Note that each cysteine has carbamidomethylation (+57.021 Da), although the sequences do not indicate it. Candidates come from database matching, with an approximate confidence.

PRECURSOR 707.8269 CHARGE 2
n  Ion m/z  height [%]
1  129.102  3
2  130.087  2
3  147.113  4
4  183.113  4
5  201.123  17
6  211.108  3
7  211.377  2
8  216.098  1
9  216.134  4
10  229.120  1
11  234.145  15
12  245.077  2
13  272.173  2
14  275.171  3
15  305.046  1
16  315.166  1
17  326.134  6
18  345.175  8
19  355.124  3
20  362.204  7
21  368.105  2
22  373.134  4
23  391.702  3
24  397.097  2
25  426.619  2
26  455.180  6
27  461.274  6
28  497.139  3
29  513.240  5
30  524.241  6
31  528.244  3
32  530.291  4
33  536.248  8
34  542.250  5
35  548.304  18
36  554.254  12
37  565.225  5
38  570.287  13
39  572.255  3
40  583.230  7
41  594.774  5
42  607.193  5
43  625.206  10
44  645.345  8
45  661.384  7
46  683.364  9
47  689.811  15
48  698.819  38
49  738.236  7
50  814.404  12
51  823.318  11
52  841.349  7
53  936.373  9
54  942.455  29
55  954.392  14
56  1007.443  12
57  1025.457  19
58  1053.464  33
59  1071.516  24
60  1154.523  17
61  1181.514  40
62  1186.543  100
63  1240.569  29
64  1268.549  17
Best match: unknown
Neutral mass: 1413.639 Da

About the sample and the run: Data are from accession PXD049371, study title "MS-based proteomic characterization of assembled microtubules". organism=Bos taurus. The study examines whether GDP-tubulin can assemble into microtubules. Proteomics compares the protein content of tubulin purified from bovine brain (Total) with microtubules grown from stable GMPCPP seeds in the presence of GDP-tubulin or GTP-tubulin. Sample conditions: material: purified brain tubulin; treatment: none (purified tubulin). The digesting enzyme was trypsin. Spectra from Q Exactive HF.